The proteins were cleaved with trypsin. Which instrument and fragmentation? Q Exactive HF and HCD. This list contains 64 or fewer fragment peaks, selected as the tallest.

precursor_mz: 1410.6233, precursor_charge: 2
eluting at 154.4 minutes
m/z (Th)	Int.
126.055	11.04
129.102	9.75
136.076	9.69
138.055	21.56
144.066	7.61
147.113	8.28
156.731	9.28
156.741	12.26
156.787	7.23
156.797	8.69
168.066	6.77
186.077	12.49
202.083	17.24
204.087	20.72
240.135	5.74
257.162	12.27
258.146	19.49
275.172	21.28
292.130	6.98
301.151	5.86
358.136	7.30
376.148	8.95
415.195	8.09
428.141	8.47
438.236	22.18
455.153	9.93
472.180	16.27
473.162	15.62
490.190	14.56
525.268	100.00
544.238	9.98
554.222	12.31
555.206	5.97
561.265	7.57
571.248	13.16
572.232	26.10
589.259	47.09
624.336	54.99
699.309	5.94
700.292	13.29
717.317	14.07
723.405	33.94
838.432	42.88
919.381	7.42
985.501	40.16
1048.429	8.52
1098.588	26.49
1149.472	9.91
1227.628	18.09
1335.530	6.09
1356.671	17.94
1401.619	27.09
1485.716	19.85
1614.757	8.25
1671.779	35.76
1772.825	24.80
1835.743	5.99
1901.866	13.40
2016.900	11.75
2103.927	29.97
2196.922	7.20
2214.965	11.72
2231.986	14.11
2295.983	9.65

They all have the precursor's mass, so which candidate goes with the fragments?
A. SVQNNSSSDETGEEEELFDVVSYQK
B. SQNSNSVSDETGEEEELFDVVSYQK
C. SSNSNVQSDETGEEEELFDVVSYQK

Final answer: C, SSNSNVQSDETGEEEELFDVVSYQK.

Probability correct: 99%
Peak assignments:
y_4+: 525.268
y_5+: 624.336
b_6+: 589.259
y_7+: 838.432
y_8+: 985.501
y_14+: 1671.779
y_6+: 723.405
y_18+: 2103.927
parent-H2O++: 1401.619
y_9+: 1098.588
b_6-NH3+: 572.232
y_15+: 1772.825
y_3+: 438.236
y_2+: 275.172
y_12+: 1485.716
y_2-NH3+: 258.146
y_10+: 1227.628
y_11+: 1356.671
int(SN): 202.083
b_5-H2O+: 472.180
b_5-NH3+: 473.162
b_5+: 490.190
y_19+: 2231.986
b_7+: 717.317
y_16+: 1901.866
b_7-NH3+: 700.292
b_6-H2O+: 571.248
y_2-H2O+: 257.162
y_17+: 2016.900
y_19-NH3+: 2214.965
b_11+: 1149.472
y_1-H2O+: 129.102
imm. Y: 136.076
b_21+: 2295.983
b_4+: 376.148
b_10+: 1048.429
y_1+: 147.113
y_13+: 1614.757
int(NSNV): 415.195
a_6+: 561.265
b_9+: 919.381
b_4-H2O+: 358.136
b_20+: 2196.922
int(YQ): 292.130
b_13+: 1335.530
b_17+: 1835.743
b_7-H2O+: 699.309
int(SNV): 301.151